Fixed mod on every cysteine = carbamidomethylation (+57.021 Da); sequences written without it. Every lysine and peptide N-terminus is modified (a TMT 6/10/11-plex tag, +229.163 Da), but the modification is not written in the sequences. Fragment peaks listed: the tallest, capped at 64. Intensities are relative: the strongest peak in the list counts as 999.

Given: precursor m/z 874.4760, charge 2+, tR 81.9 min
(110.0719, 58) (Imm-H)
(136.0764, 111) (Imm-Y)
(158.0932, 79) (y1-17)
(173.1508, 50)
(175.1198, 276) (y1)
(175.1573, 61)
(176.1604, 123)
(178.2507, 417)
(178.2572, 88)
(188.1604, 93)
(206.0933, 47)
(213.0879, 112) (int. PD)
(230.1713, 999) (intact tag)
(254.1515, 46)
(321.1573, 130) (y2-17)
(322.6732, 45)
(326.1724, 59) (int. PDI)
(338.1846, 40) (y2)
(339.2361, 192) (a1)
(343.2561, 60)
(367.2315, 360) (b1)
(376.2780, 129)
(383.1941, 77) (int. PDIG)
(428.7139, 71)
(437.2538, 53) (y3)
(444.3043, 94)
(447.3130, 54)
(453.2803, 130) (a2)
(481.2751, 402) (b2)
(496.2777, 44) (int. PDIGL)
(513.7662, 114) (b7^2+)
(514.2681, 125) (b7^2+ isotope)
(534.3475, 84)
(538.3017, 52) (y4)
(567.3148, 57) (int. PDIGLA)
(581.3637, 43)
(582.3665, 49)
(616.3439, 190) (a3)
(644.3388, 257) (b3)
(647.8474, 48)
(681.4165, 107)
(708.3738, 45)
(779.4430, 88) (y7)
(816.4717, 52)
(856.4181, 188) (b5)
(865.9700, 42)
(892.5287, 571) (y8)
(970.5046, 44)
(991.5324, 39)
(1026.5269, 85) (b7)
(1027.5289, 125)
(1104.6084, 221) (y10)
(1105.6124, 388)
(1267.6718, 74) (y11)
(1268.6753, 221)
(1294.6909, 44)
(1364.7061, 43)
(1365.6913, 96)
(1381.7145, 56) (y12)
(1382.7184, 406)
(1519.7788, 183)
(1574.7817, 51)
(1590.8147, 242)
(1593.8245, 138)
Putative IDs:
1. HNYPDIGLATVYR: 99%
Chemical formula: C77[13C]4H123N20[15N]O22
Monoisotopic mass: 1746.9256 Da
Precursor mass error: +6.8 ppm
Intensity explained: 57%
Cleavages seen: 10 of 12
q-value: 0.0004
Protein match: Ferric uptake regulator, Fur family (Dhaf_2982, B8FYT2)
Protein positions: 56-68
Taxon: Desulfitobacterium hafniense

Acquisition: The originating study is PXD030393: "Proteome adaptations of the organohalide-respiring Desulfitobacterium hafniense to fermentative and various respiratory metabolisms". The sample was sourced from Desulfitobacterium hafniense DCB-2. Conditions of this sample: strain: DCB-2; material: cells; extract: OFF-Gel peptide fraction; fraction: 09. The protease used was trypsin. Setup: Orbitrap Fusion Lumos, HCD.